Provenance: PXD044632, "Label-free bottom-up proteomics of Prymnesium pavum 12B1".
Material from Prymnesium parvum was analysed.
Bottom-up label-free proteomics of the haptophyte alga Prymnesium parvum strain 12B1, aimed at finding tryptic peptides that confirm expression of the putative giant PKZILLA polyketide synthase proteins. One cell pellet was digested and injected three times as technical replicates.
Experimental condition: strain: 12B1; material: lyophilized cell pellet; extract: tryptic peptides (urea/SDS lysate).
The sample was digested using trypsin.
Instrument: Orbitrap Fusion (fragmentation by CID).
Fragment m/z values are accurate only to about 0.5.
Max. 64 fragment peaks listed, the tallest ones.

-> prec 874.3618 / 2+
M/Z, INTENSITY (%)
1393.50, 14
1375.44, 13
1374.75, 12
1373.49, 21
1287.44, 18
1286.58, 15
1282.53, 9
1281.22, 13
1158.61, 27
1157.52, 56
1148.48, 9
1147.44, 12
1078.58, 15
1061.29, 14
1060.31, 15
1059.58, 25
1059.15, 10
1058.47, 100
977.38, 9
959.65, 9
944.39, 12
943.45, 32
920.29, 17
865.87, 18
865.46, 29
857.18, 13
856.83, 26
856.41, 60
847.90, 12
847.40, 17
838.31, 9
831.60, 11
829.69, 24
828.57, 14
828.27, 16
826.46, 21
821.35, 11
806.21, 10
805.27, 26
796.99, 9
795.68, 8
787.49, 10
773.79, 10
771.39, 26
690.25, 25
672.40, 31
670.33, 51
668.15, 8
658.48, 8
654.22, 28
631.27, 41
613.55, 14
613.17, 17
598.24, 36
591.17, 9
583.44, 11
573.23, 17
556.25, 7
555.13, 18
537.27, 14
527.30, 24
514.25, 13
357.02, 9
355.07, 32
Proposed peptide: DGTTSEVDDGTSDLHQA
ID confidence: firm, 99%
Mods: none
Molecular formula: C68H106N20O34
Theoretical neutral mass: 1746.7180 Da
Error: -5.1 ppm
Share of listed intensity explained: 49%
Bond coverage: 9 of 16
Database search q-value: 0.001
Protein match: Protein kinase domain-containing protein (AB1Y20_011543, A0AB34IJG1)
Location: 297-313
Species: Prymnesium parvum
Measured neutral mass: 1746.709 Da
Labelled peaks: 355.07 is y3 +HQA, 670.33 is y6 +SDL, 771.39 is y7 +T, 828.27 is y8 +G, 943.45 is y9 +D, 1058.47 is y10 +D, 1157.52 is y11 +V, 1286.58 is y12 +E, 1373.49 is y13 +S, 591.17 is b6, 690.25 is b7 +V, 805.27 is b8 +D, 920.29 is b9 +D, 977.38 is b10 +G, 1393.50 is b14, 573.23 is b6-H2O, 672.40 is b7-H2O, 1060.31 is b11-H2O, 1147.44 is b12-H2O, 1375.44 is b14-H2O, 865.46 is prec-H2O++, 806.21 is b8 M+1, 944.39 is y9 M+1, 1148.48 is b12-H2O M+1, 1158.61 is y11 M+1